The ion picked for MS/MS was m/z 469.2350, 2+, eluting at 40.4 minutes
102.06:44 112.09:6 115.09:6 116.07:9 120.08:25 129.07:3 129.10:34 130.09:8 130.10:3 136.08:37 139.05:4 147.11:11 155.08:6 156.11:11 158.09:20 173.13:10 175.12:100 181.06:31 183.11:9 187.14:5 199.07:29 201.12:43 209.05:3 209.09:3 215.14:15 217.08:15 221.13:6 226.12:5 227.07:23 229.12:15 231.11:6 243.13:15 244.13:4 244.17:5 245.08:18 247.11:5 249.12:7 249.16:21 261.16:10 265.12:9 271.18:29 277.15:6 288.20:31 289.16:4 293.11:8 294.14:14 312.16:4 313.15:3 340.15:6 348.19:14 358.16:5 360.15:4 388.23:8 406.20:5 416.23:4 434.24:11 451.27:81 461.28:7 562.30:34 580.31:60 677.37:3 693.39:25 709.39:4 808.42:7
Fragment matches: 102.06 (a1) | 112.09 (immonium R-NH3) | 136.08 (immonium Y) | 158.09 (y1-NH3) | 175.12 (y1) | 201.12 (int DL-CO) | 215.14 (int LE-CO) | 217.08 (a2) | 227.07 (b2-H2O) | 229.12 (int DL) | 243.13 (int LE) | 245.08 (b2) | 249.16 (int YL-CO) | 265.12 (int EY-CO) | 271.18 (y2-NH3) | 277.15 (int YL) | 288.20 (y2) | 293.11 (int EY) | 340.15 (b3-H2O) | 358.16 (b3) | 406.20 (int LEY) | 434.24 (y3-NH3) | 451.27 (y3) | 562.30 (y4-H2O) | 580.31 (y4) | 693.39 (y5) | 808.42 (y6)
ID: EDLEYLR, probability 0.99
Chemical formula: C41H64N10O15; Calculated monoisotopic mass: 936.4553 Da; Backbone bonds with an ion: 6 of 6; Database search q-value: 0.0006; Order taken from the database: none

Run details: Species sampled: Drosophila melanogaster. Sample conditions: extract: affinity pull-down. Digestion protease: trypsin. Tandem mass spectra were obtained on Q Exactive by means of HCD fragmentation.